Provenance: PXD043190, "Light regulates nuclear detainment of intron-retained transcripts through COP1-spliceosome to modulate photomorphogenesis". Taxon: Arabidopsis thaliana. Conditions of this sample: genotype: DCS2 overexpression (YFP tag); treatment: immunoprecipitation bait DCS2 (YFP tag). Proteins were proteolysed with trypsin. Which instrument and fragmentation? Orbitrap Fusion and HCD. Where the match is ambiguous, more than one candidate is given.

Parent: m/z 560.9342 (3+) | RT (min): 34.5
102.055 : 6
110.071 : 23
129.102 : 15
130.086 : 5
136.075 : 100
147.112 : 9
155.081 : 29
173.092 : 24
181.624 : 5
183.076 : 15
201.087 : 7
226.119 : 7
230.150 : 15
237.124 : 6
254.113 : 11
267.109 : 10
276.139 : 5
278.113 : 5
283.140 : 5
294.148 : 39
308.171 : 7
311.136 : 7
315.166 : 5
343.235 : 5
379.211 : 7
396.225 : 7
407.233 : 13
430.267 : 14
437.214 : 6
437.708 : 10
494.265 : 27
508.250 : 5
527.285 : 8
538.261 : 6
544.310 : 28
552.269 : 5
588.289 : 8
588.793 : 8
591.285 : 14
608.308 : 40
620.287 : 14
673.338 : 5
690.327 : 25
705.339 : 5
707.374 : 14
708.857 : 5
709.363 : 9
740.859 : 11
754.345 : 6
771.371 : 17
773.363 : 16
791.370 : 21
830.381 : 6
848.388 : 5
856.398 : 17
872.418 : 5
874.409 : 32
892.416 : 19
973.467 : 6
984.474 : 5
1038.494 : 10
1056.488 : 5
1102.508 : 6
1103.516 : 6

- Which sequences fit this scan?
  - EAAGIHETTYNSIM(ox)K, 0.99

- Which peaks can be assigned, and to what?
  147.112 is y1, 294.148 is y2, 407.233 is y3, 494.265 is y4, 608.308 is y5, 771.371 is y6, 872.418 is y7, 973.467 is y8, 1102.508 is y9, 620.287 is y10 2+, 705.339 is y12 2+, 740.859 is y13 2+, 201.087 is b2, 129.102 is y1-H2O, 130.086 is y1-NH3, 230.150 is y2-CH4SO, 276.139 is y2-H2O, 343.235 is y3-CH4SO, 430.267 is y4-CH4SO, 544.310 is y5-CH4SO, 591.285 is y5-NH3, 707.374 is y6-CH4SO, 754.345 is y6-NH3, 588.289 is y10-CH4SO 2+, 673.338 is y12-CH4SO 2+, 708.857 is y13-CH4SO 2+, 183.076 is b2-H2O, 254.113 is b3-H2O, 311.136 is b4-H2O, 690.327 is b7-H2O, 791.370 is b8-H2O, 892.416 is b9-H2O, 102.055 is a1, 173.092 is a2, 267.109 is internal-HE, 278.113 is internal-YN, 308.171 is internal-GIH, 315.166 is internal-NSI, 379.211 is internal-AGIH, 437.214 is internal-GIHE, 110.071 is imm H, 136.075 is imm Y, 588.793 is y10-CH4SO 2+ iso1, 1103.516 is y9 iso1

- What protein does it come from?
  Actin-8 (ACT8, Q96293), residues 272 to 286; number of other genes with the same peptide: 5.

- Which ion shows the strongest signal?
  m/z 136.075 is due to imm Y, that is, the immonium ion of tyrosine.

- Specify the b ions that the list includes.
  b2.

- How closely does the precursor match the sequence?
  The theoretical value, m/z 560.9348, yields a relative error of -1.0 ppm.